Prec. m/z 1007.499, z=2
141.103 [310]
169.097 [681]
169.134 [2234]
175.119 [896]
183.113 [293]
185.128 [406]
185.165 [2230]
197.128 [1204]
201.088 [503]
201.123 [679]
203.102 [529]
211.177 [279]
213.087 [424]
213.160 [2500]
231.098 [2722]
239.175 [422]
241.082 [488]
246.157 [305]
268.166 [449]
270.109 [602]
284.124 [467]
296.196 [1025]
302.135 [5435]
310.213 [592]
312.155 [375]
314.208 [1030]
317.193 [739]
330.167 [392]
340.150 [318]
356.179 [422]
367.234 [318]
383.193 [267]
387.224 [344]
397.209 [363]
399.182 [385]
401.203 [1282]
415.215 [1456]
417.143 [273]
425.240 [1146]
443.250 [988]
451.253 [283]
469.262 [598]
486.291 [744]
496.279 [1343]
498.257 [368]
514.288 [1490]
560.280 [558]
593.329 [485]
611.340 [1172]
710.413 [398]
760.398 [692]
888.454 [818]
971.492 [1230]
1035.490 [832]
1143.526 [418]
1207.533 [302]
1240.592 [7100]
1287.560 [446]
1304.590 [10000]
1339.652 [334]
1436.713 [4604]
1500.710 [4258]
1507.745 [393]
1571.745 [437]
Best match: LVTEAPVPGDM[Oxidation]GASINEAAR [99%]
Modified residues: oxidation on M11; Share of listed intensity explained: 90%; Bond coverage: 14 of 19; From protein: Universal stress protein (H16_A3519, Q0K5Z3); Taxon: Cupriavidus necator
Interpreted peaks:
141.103 [310] [internal AP-CO]
169.097 [681] [internal AP]
169.134 [2234] [internal PV-CO]
175.119 [896] [y1]
183.113 [293] [internal VT-H2O]
185.128 [406] [none]
185.165 [2230] [a2]
197.128 [1204] [internal PV]
201.088 [503] [internal EA]
201.123 [679] [internal VT]
203.102 [529] [internal TE-CO]
211.177 [279] [none]
213.087 [424] [internal TE-H2O]
213.160 [2500] [b2]
231.098 [2722] [internal TE]
239.175 [422] [none]
241.082 [488] [none]
246.157 [305] [y2]
268.166 [449] [internal APV]
270.109 [602] [internal PGD]
284.124 [467] [internal TEA-H2O]
296.196 [1025] [b3-H2O]
302.135 [5435] [internal TEA]
310.213 [592] [none]
312.155 [375] [internal VTE-H2O]
314.208 [1030] [b3]
317.193 [739] [y3]
330.167 [392] [internal VTE]
340.150 [318] [none]
356.179 [422] [none]
367.234 [318] [none]
383.193 [267] [none]
387.224 [344] [none]
397.209 [363] [internal EAPV]
399.182 [385] [none]
401.203 [1282] [internal VTEA]
415.215 [1456] [none]
417.143 [273] [internal PGDM[Oxidation]]
425.240 [1146] [b4-H2O]
443.250 [988] [b4]
451.253 [283] [none]
469.262 [598] [none]
486.291 [744] [a5]
496.279 [1343] [b5-H2O]
498.257 [368] [none]
514.288 [1490] [b5]
560.280 [558] [y5]
593.329 [485] [b6-H2O]
611.340 [1172] [b6]
710.413 [398] [b7]
760.398 [692] [y7]
888.454 [818] [y9]
971.492 [1230] [y10-CH4SO]
1035.490 [832] [y10]
1143.526 [418] [none]
1207.533 [302] [y12]
1240.592 [7100] [y13-CH4SO]
1287.560 [446] [y13-NH3]
1304.590 [10000] [y13]
1339.652 [334] [none]
1436.713 [4604] [b15-H2O]
1500.710 [4258] [y15]
1507.745 [393] [y16-CH4SO]
1571.745 [437] [y16]

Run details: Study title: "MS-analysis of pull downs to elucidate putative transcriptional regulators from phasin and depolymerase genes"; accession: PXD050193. Sample origin: Cupriavidus necator H16. The sample: strain: Re2058/pCB113 (derived from H16); material: promoter pull-down eluate from crude protein extract; medium: mineral salts medium with canola oil and urea; treatment: promoter DNA pull-down. Cleaved with trypsin. Measured on Q Exactive HF. Fragment peaks have been charge-reduced to 1+ wherever their charge could be determined.